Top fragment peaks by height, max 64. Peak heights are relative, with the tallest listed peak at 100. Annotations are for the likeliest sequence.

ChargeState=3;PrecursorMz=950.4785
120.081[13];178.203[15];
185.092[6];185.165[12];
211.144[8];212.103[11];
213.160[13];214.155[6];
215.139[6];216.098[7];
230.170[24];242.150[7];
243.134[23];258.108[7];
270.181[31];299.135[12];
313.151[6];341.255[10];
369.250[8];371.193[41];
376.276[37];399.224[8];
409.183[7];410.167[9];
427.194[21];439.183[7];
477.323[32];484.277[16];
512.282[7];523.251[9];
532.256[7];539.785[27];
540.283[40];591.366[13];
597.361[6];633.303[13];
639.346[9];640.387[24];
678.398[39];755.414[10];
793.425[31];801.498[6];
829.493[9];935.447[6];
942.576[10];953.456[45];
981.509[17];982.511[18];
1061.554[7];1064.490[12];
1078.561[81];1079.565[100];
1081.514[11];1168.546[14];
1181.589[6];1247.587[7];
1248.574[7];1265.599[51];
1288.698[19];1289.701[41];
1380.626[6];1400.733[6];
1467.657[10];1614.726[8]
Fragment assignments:
ion	m/z
y(1) +K[TMT6plex]	376.276
y(2) +T	477.323
y(3) +N	591.366
y(4) +S	678.398
y(5) +D	793.425
y(6) +C[Carbamidomethyl]	953.456
y(7) +Q	1081.514
y(8) +S	1168.546
y(9) +P	1265.599
y(9)(2+)	633.303
y(10) +D	1380.626
y(11) +S	1467.657
y(12) +F	1614.726
b(2) +LE	243.134
b(3) +Q	371.193
b(4) +I	484.277
b(5) +L	597.361
y(6)-H2O	935.447
y(7)-NH3	1064.490
y(7)-H2O(2+)	532.256
y(9)-H2O	1247.587
y(9)-NH3	1248.574
a(2)	215.139
int. PS	185.092
int. LV-CO	185.165
int. LP	211.144
int. PN	212.103
int. LV	213.160
int. QI-CO	214.155
int. SQ	216.098
int. QI	242.150
int. EQ	258.108
int. PNS	299.135
int. PSQ	313.151
int. PNSQ	427.194
int. PNSQLV	639.346
imm F	120.081
intact tag	230.170
Peptide: LEQILPNSQLVFSDPSQC[Carbamidomethyl]DSNTK[TMT6plex] [secure, 99%]
PTMs: carbamidomethylation on C18 and a TMT 6/10/11-plex tag on K23
Chemical formula: C119[13C]4H198N31[15N]O43S
Theoretical neutral mass: 2848.4116 Da
Error: +0.7 ppm
Intensity explained: 53%
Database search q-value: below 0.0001
Protein: F-BAR domain only protein 2 (Fcho2, Q3UQN2)
Position in protein: 603-625
Species: Mus musculus

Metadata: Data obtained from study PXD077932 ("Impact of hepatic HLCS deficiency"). The sample comes from Mus musculus. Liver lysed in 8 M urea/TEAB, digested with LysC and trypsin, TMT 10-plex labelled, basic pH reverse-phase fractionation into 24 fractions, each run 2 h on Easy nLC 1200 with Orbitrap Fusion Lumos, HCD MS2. Sample conditions: run type: fraction series; material: liver; genotype: Hlcs floxed; time: 24 h fasted; tmt mix: eGFP-injected control and iCre-injected Hlcs liver knockout; fraction: 14. Digestion of the proteins employed trypsin. Peptides were fragmented with HCD and the spectra were recorded on Orbitrap Fusion Lumos.